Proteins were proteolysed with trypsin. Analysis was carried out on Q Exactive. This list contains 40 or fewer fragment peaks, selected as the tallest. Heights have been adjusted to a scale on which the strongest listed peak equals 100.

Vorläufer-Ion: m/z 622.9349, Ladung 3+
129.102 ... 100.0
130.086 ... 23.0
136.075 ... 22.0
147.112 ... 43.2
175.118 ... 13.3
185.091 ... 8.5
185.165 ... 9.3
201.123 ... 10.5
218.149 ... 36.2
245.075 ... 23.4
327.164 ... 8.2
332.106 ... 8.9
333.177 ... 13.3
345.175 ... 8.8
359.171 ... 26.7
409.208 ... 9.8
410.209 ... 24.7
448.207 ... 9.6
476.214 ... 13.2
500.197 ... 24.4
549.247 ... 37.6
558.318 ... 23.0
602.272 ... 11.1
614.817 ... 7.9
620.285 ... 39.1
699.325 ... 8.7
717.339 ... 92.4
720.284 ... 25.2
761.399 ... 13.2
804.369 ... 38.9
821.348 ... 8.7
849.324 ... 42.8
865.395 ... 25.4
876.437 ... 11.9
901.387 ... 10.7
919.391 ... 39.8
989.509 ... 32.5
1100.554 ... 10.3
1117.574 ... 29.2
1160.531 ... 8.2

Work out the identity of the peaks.
y1	147.112
y2	218.149
y3	333.177
y5	549.247
y6	620.285
y7	717.339
y7 2+	359.171
y8	804.369
y9	919.391
b3	345.175
b4	476.214
b6	720.284
b7	849.324
y1-H2O	129.102
y1-NH3	130.086
y2-NH3	201.123
y6-H2O	602.272
y7-H2O	699.325
y9-H2O	901.387
b3-H2O	327.164
SP internal	185.091
ED internal	245.075
TDD internal	332.106
PATDD internal	500.197

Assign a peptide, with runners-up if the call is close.
SKEMEDEVDSPATDDAK
Assignment confidence: high, 99%